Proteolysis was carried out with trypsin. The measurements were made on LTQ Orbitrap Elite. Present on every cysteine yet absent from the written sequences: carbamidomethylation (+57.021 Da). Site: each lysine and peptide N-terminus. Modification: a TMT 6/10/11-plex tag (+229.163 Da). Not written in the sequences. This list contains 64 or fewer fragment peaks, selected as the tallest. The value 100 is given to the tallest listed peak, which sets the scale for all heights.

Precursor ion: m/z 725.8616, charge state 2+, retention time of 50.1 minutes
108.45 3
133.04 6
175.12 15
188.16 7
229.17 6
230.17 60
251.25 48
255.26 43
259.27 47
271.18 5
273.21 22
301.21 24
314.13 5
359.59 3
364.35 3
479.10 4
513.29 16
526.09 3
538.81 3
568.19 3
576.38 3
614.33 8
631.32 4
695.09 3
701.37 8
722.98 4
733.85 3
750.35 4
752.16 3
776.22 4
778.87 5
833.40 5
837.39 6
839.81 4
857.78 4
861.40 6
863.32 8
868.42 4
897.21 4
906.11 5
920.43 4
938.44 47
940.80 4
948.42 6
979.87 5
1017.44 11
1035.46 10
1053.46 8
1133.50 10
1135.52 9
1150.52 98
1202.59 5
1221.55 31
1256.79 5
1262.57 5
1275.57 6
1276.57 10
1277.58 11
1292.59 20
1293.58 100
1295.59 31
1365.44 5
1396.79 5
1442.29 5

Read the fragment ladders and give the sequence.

The 2+ precursor at m/z 725.8616 corresponds to a neutral mass of 1449.709 Da.

The y ladder begins at 19.018 (water plus a proton) and is read from the C-terminus:
y1 175.12: +156.10 = R
y? 750.35: +575.23 = an open gap
y? 837.39: +87.04 = S
y? 938.44: +101.05 = T
y? 1053.46: +115.02 = D
y? 1150.52: +97.06 = P
Remainder from the last y ion to MH+: 300.20 = A with the terminal +229.16

Starting from a proton (1.007), the b series reads from the N-terminus:
b1 301.21: +300.20 = A with the terminal +229.16
b3 513.29: +212.08 = possibly D + P (order not shown)
b4 614.33: +101.04 = T
b5 701.37: +87.04 = S
b6 861.40: +160.03 = C(+57.02)
b7 948.42: +87.02 = S
b8 1035.46: +87.04 = S
Subtract the last b ion from the whole peptide (MH+, less water): 397.25 = an open gap

Given the precursor mass, the b ion at 1035.46 and the y ion at 175.12 break bonds that are 241.14 apart: possibly L/I + Q (order not shown)

Reading, N- to C-terminus: APDTSCSS<gap 241.14>R (unresolved stretches are given as masses).

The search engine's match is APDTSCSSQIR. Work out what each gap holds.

QI accounts for the 241.14 gap (calc. 241.143).
The peptide's calculated mass is 1449.708 Da.

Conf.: 99%
Ion assignments:
133.04: imm. C(cam)
175.12: y1
230.17: whole tag
271.18: y2-NH3
273.21: a1
301.21: b1
314.13: internal PDT
513.29: b3
614.33: b4
701.37: b5
750.35: y6
833.40: a6
837.39: y7
861.40: b6
920.43: a7
938.44: y8
948.42: b7
1017.44: b8-H2O
1035.46: b8
1053.46: y9
1133.50: y10-NH3
1150.52: y10